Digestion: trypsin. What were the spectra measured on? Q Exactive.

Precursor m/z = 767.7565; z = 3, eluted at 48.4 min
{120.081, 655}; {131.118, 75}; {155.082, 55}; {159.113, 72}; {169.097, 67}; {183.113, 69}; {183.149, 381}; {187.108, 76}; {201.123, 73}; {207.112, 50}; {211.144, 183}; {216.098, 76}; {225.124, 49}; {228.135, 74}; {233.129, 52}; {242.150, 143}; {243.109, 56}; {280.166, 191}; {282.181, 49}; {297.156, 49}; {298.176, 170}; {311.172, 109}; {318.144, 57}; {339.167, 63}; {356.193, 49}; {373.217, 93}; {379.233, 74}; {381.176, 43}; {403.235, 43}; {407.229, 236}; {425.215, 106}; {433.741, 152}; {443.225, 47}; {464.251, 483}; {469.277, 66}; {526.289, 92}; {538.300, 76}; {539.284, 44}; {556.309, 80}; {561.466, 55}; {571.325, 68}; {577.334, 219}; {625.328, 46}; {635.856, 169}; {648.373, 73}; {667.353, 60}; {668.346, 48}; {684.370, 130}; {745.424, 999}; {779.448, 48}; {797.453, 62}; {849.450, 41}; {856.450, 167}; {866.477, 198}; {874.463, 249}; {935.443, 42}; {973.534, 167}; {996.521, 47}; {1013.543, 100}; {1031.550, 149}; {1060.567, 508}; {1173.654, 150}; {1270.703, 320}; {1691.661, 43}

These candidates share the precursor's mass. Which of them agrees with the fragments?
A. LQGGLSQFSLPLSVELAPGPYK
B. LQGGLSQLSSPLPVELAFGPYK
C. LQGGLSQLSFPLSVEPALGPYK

Option C.

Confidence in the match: 0.99
Ions assigned: y7+ at 745.42, F immonium at 120.08, y10+ at 1060.57, y4+ at 464.25, PL-CO internal at 183.15, y12+ at 1270.70, y8+ at 874.46, y3+ at 407.23, y5+ at 577.33, b9-H2O+ at 866.48, PLS-H2O internal at 280.17, PL internal at 211.14, PLS internal at 298.18, y12++ at 635.86, y9+ at 973.53, y8-H2O+ at 856.45, y11+ at 1173.65, b10+ at 1031.55, b2+ at 242.15, b7+ at 684.37, b10-H2O+ at 1013.54, y7++ at 373.22, PLSVE internal at 526.29, b6+ at 556.31, b6-H2O+ at 538.30, SV internal at 187.11, SQ internal at 216.10, GGL internal at 228.14, LS internal at 201.12, y6+ at 648.37, SV-CO internal at 159.11, LS-H2O internal at 183.11, PA internal at 169.10, b5+ at 469.28, b4-NH3+ at 339.17, b8+ at 797.45, GPY internal at 318.14, QGG internal at 243.11, GP internal at 155.08, PAL internal at 282.18, b2-NH3+ at 225.12, b4+ at 356.19, b8-H2O+ at 779.45, b6-NH3+ at 539.28